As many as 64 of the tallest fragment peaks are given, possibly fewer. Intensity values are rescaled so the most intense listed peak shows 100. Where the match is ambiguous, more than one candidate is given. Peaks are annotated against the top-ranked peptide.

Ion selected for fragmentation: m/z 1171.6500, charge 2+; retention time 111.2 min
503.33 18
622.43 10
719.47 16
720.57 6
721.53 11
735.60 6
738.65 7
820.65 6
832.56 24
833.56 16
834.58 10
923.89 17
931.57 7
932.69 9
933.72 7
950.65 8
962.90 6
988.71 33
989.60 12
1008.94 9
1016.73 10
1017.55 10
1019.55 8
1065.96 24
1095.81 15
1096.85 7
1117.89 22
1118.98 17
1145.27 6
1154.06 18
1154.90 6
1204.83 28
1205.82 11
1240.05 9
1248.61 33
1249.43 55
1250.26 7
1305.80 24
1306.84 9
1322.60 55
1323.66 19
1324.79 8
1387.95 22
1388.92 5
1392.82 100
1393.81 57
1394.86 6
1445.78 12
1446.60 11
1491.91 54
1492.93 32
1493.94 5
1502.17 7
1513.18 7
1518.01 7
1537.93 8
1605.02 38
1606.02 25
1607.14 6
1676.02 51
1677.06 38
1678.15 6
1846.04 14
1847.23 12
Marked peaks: 503.33 y4, 719.47 y6 +TD, 832.56 y7 +I, 931.57 y8 +V, 988.71 y9 +G, 1117.89 y10 +E, 1204.83 y11 +S, 1305.80 y12 +T, 1392.82 y13 +S, 1491.91 y14 +V, 1605.02 y15 +L, 1676.02 y16 +A, 1846.04 y18 +GI, 923.89 y18^2, 1008.94 y20^2 +GL, 1065.96 y21^2 +N, 738.65 b8, 950.65 b10 +LV, 721.53 b8-17, 932.69 b10-18, 989.60 y9+i, 1118.98 y10+i, 1205.82 y11+i, 1306.84 y12+i, 1393.81 y13+i, 1492.93 y14+i, 1677.06 y16+i, 1847.23 y18+i
Best hit: VLNGLGIALVSTSEGVITDKEAR (99%)
Modified residues: none
Chemical formula: C101H176N28O35
Precursor error: +0.1 ppm
Share of listed intensity explained: 60%
Backbone bonds with an ion: 15 of 22
Protein: Small ribosomal subunit protein uS8 (rpsH, A6QJ78)
Protein positions: 97-119
Taxon: Staphylococcus aureus
Neutral mass: 2341.285 Da
Order taken from the database: V1-L2, G4-L5, G6-I7, T18-D19, K20-R23

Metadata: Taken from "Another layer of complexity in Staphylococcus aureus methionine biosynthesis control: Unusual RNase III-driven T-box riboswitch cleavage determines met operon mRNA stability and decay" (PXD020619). Species sampled: Staphylococcus aureus subsp. aureus str. Newman. Experimental condition: strain: Newman; material: cells; medium: chemically defined medium without methionine; treatment: methionine addition after methionine deprivation; dose: 10 mM methionine; time: 240 min after methionine addition; method: Orbitrap Elite, label-free. Proteolysis: trypsin. Fragmented by CID. MS2 resolution: low (0.5 m/z tolerance).